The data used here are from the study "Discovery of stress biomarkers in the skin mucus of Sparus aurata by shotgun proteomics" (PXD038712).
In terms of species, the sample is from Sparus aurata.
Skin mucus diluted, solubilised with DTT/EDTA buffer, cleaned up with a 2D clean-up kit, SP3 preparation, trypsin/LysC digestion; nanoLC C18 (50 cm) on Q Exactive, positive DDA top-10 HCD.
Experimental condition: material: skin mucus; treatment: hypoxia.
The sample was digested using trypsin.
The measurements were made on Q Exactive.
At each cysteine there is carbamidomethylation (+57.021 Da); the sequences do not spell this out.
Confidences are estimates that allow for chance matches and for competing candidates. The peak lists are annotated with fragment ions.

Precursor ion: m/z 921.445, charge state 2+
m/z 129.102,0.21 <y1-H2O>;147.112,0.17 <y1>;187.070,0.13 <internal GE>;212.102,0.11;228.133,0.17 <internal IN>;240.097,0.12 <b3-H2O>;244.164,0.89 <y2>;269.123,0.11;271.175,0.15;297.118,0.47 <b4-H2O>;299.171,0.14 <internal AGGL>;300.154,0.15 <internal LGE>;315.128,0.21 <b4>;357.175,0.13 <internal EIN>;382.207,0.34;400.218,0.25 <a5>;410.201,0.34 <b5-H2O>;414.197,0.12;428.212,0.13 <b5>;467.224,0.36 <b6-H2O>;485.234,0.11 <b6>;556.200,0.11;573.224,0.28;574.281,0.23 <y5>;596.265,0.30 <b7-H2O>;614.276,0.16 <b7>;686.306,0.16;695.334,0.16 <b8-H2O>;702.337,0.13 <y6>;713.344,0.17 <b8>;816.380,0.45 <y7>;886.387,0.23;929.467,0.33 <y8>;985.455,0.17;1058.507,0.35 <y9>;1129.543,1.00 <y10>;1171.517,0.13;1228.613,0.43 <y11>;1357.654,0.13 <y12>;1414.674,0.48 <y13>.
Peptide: EAGGLGEVAEINQNTDPK
Certainty: confident
Other candidates: none
Mods: none
Formula: C76H124N22O31
Calculated mass: 1840.8803 Da
Explained intensity: 81%
Bonds covered: 12 of 17
Neutral mass: 1840.875 Da